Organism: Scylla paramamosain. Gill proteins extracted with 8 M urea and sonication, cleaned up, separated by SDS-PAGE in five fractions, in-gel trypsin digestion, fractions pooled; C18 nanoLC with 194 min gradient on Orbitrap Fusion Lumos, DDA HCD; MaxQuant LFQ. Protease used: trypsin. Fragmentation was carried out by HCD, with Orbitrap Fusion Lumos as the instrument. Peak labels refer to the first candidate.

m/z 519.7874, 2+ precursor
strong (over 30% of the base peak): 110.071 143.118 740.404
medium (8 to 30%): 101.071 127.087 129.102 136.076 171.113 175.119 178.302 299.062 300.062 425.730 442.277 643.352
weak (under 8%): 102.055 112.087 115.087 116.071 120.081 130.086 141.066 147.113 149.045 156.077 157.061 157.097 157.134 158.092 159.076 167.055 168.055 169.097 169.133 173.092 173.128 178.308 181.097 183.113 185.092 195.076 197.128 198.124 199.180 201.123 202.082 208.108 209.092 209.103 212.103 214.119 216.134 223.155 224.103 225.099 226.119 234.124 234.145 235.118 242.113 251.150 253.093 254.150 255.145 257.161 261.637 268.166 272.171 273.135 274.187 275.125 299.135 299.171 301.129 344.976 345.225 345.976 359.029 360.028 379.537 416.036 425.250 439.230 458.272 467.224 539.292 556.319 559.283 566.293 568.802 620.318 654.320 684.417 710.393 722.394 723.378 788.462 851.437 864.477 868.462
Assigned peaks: 175.12 is y_1; 274.19 is y_2; 345.23 is y_3; 442.28 is y_4; 556.32 is y_5; 643.35 is y_6; 740.40 is y_7; 868.46 is y_8; 171.11 is b_2; 299.17 is b_3; 158.09 is y_1-NH3; 257.16 is y_2-NH3; 425.25 is y_4-NH3; 539.29 is y_5-NH3; 722.39 is y_7-H2O; 723.38 is y_7-NH3; 851.44 is y_8-NH3; 425.73 is y_8-H2O++; 143.12 is a_2; 157.10 is int. PS-CO; 169.10 is int. PA; 185.09 is int. PS; 198.12 is int. QP-CO; 202.08 is int. SN; 212.10 is int. NP; 226.12 is int. QP; 268.17 is int. PAV; 299.14 is int. PSN; 467.22 is int. PSNPA; 566.29 is int. PSNPAV; 101.07 is Q immonium; 112.09 is R-NH3 immonium
Match: GIQPSNPAVR, confident
Mods: none
Monoisotopic mass: 1037.5618 Da
Share of listed intensity explained: 53%
Bonds covered: 8 of 9
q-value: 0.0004
Source protein: Anion exchange protein (O3P69_008263, A0AAW0T0P0)
Organism: Scylla paramamosain